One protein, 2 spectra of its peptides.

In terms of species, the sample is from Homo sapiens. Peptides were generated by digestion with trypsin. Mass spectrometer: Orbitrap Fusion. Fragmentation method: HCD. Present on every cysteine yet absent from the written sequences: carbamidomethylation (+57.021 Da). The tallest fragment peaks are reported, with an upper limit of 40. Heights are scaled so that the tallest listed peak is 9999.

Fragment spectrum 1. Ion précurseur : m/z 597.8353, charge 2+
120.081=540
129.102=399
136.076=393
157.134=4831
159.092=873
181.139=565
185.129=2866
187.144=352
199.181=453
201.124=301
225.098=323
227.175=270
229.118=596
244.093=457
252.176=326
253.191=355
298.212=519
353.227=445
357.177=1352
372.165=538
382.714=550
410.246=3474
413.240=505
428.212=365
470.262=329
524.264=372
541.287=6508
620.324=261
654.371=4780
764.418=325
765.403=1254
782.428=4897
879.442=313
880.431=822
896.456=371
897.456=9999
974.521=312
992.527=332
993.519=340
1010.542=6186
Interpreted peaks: {"y(1) +R(+6.02)": 181.139, "y(2) +A": 252.176, "y(3) +T": 353.227, "y(4) +G": 410.246, "y(7) +QLM": 782.428, "y(8) +D": 897.456, "y(9) +L": 1010.542, "b(2) +AL": 185.129, "b(3) +L": 298.212, "b(4) +D": 413.240, "y(7)-18": 764.418, "y(7)-17": 765.403, "y(7)-18(2+)": 382.714, "y(8)-18": 879.442, "y(8)-17": 880.431, "y(9)-18": 992.527, "y(9)-17": 993.519, "a(2)": 157.134, "int. LL-28": 199.181, "int. LD-28": 201.124, "int. LL": 227.175, "int. LD": 229.118, "int. DQ": 244.093, "int. LDQ": 357.177, "int. LLDQ": 470.262}
Candidate: ALLDQLMGTAR(+6.02)
Posterior probability: 0.99

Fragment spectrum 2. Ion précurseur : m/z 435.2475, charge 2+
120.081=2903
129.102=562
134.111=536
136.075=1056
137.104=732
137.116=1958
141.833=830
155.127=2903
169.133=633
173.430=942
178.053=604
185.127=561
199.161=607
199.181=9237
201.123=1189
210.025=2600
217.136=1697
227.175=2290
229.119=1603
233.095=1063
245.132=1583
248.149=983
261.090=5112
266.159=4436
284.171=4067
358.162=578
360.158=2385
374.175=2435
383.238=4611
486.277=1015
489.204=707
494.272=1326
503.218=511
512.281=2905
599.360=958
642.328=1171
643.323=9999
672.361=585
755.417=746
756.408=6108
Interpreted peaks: {"y(1) +K(+8.01)": 155.127, "y(2) +E": 284.171, "y(3) +V": 383.238, "y(4) +E": 512.281, "y(5) +M": 643.323, "y(6) +L": 756.408, "b(2) +IL": 227.175, "y(1)-18": 137.116, "y(2)-18": 266.159, "y(4)-18": 494.272, "a(2)": 199.181, "int. EV-28": 201.123, "int. LM-28": 217.136, "int. EV": 229.119, "int. ME-28": 233.095, "int. LM": 245.132, "int. ME": 261.090, "int. EVE": 358.162, "int. MEV": 360.158, "int. LME": 374.175, "int. MEVE": 489.204}
Candidate: ILMEVEK(+8.01)
Posterior probability: 0.99

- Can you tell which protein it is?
  Putative RNA-binding protein Luc7-like 1 (LUC7L, Q9NQ29).

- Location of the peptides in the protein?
  ALLDQLMGTAR (9-19), ILMEVEK (155-161).

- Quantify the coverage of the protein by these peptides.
  Covered residues: 18/371 (5%).